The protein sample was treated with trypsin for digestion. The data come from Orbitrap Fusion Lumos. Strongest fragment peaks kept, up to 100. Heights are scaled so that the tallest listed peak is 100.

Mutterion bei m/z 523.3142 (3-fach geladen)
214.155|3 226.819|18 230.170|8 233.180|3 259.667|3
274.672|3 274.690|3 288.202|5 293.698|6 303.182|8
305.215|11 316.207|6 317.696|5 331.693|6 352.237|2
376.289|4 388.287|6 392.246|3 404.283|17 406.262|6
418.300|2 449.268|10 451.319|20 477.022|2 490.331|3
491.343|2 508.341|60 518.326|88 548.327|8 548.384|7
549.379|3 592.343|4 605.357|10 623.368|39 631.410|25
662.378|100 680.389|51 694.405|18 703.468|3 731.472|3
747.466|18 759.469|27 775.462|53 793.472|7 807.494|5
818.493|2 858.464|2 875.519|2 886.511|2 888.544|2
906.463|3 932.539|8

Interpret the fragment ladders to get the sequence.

The precursor at m/z 523.3142, charge 3+, has a neutral mass of 1566.921 Da.

y series (read from the C-terminus; start 19.018, water plus a proton):
y1 451.319: +432.301 = K(+304.21)
y2 508.341: +57.022 = G
y3 623.368: +115.027 = D
y4 680.389: +57.021 = G
y5 793.472: +113.083 = L/I
Between the last y ion and the whole peptide (MH+): 774.46 = an open gap

b series (read from the N-terminus; start 1.007, a proton):
b1 392.246: +391.239 = S with the terminal +304.21
b2 449.268: +57.022 = G
b ion 605.357: +156.089 = a mass that would fit R, or G + V
b ion 662.378: +57.021 = G
b ion 775.462: +113.084 = L/I
b ion 888.544: +113.082 = L/I

Sequence with mass gaps: [TMTpro]-SG{156.089}GLLGDGK[TMTpro]. Any L could be I.

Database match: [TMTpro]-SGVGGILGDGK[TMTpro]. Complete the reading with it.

VG weighs 156.090, for the gap of 156.089.
Whole peptide: calculated 1566.923 Da, measured 1566.921.

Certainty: very strong, 99%
What each peak is:
451.319 y1 +K[TMTpro]
508.341 y2 +G
623.368 y3 +D
680.389 y4 +G
793.472 y5 +L
392.246 b1 +[TMTpro]-S
449.268 b2 +G
605.357 b4 +VG
662.378 b5 +G
775.462 b6 +I
888.544 b7 +L
490.331 y2-18
303.182 y3-18(2+)
331.693 y4-18(2+)
747.466 a6
305.215 whole tag